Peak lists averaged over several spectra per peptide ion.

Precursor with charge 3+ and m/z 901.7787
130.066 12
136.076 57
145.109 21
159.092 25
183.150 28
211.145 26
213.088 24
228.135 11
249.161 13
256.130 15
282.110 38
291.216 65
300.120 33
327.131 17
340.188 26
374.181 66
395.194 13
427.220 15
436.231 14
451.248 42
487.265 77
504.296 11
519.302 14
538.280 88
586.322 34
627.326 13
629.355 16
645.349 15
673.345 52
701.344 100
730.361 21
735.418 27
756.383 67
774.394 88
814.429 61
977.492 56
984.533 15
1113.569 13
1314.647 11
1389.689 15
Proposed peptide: [+144.1021]-NDIWTPLESNPDSLYLYSC[+57.0215]K[+144.1021]
Reliability: very high
Next best: none
Modified residues: an iTRAQ 4-plex tag on the N-terminus, carbamidomethylation on C19 and an iTRAQ 4-plex tag on K20; Calculated mass: 2702.3142 Da; Matched intensity: 84%; Bonds covered: 13 of 19; From protein: Ubiquitin carboxyl-terminal hydrolase UCHL3 (UCHL3, Q8IKM8); Location: 4-23; Species: Plasmodium falciparum
Fragment ions: 136.076 imm(Y) | 145.109 tag ion | 159.092 imm(W) | 183.150 PL-CO internal | 211.145 PL internal | 213.088 PD internal | 282.110 PDS-H2O internal | 291.216 y1+ | 300.120 PDS internal | 327.131 NPD internal | 340.188 PLE internal | 374.181 b2+ | 427.220 PLES internal | 451.248 y2+ | 487.265 b3+ | 538.280 y3+ | 645.349 a4+ | 673.345 b4+ | 701.344 y4+ | 756.383 b5-H2O+ | 774.394 b5+ | 814.429 y5+ | 977.492 y6+ | 984.533 b7+ | 1113.569 b8+ | 1314.647 b10+ | 1389.689 y10+

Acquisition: Organism of origin: Plasmodium falciparum. How were the ions fragmented? By HCD.